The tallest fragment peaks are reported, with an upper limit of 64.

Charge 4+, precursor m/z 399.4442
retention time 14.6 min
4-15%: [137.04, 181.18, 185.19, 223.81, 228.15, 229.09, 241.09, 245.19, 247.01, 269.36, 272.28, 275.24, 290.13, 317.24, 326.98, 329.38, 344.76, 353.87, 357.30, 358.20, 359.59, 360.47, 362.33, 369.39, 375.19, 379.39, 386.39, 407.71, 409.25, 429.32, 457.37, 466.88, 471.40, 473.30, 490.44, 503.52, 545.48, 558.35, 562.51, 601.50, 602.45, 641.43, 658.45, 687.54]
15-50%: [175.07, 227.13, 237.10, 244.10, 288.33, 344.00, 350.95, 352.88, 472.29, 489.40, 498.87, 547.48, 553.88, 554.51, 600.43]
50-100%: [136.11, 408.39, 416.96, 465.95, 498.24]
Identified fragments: 175.07 is y1 +R; 290.13 is y2 +D; 223.81 is y3++ +R; 288.33 is y4++ +E; 352.88 is y5++ +E; 416.96 is y6++ +Q; 498.24 is y7++ +Y; 562.51 is y8++ +Q; 244.10 is b2 +SR; 357.30 is b3 +I; 472.29 is b4 +D; 600.43 is b5 +Q; 136.11 is immonium Y; 473.30 is b4 isotope
Match: SRIDQYQEERDR, probability 99%
PTMs: none; Elemental formula: C64H103N23O25; Calculated mass: 1593.7495 Da; Error: -1.2 ppm; Cleavages seen: 10 of 11; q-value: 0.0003; Protein's organism: Methylorubrum extorquens; Precursor neutral mass: 1593.748 Da

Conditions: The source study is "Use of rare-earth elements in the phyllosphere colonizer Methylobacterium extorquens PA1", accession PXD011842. Origin (species): Methylorubrum extorquens PA1. Sample details: strain: PA1; material: bacterial cells. The digestion used trypsin. Instrument and fragmentation method: Orbitrap Fusion, HCD. Fragments were measured at unit resolution, so match them within 0.5 m/z.